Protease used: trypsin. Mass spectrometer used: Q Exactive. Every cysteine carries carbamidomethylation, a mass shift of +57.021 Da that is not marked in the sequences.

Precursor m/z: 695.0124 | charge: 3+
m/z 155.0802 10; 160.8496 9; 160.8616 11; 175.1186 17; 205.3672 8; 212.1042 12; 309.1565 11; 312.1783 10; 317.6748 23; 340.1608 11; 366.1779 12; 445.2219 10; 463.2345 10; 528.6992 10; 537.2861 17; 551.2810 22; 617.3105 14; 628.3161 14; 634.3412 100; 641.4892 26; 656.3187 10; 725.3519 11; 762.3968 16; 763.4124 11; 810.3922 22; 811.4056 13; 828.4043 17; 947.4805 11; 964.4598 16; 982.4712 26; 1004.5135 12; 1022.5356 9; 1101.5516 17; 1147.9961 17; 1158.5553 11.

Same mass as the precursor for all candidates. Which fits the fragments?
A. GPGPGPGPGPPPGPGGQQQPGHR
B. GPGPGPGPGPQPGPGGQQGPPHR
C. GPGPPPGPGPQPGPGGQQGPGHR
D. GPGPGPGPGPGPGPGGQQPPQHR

It's D: GPGPGPGPGPGPGPGGQQPPQHR. Matched b and y ions per candidate: 9 for A, 8 for B, 6 for C and 20 for D.

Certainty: 0.98
Matched peaks:
y1	175.1186
y2	312.1783
y4	537.2861
y5	634.3412
y5^2	317.6748
y6	762.3968
y8	947.4805
y9	1004.5135
y10	1101.5516
y10^2	551.2810
y11	1158.5553
y12^2	628.3161
b2	155.0802
b3	212.1042
b4	309.1565
b5	366.1779
b6	463.2345
b8	617.3105
b11	828.4043
b13	982.4712
y15-NH3^2	725.3519
b6-H2O	445.2219
b9-H2O	656.3187
b11-H2O	810.3922
b13-H2O	964.4598
int PGGQ	340.1608